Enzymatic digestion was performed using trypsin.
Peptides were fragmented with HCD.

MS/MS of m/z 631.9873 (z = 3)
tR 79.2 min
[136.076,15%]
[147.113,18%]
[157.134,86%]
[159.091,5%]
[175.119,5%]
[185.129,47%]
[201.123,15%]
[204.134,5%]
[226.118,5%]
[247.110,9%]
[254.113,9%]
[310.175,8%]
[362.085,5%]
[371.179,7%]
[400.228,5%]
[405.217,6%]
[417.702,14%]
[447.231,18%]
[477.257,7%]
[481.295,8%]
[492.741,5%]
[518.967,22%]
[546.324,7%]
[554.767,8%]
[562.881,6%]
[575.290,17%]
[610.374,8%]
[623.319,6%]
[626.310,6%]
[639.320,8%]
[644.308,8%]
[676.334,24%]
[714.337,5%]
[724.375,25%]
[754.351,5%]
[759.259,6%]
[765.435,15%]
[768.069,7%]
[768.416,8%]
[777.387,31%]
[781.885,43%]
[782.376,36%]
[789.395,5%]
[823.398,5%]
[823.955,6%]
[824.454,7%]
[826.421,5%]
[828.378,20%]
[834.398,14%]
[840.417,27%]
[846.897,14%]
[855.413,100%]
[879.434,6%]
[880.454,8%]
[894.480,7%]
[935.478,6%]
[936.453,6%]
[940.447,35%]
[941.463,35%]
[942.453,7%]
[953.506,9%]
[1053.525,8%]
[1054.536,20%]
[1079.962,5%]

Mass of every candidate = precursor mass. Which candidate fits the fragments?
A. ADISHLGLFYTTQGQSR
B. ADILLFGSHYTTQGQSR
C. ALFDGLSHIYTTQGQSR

Answer: C

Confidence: 99%
Matched peaks: 136.076 imm(Y) | 157.134 a2 | 175.119 y1 | 185.129 b2 | 201.123 LS internal | 447.231 b4 | 575.290 y5 | 626.310 precursor-NH3+++ | 639.320 y11++ | 676.334 y6 | 724.375 b13++ | 777.387 y7 | 781.885 y14++ | 823.398 b8-H2O | 846.897 y15-NH3++ | 855.413 y15++ | 940.447 y8 | 1053.525 y9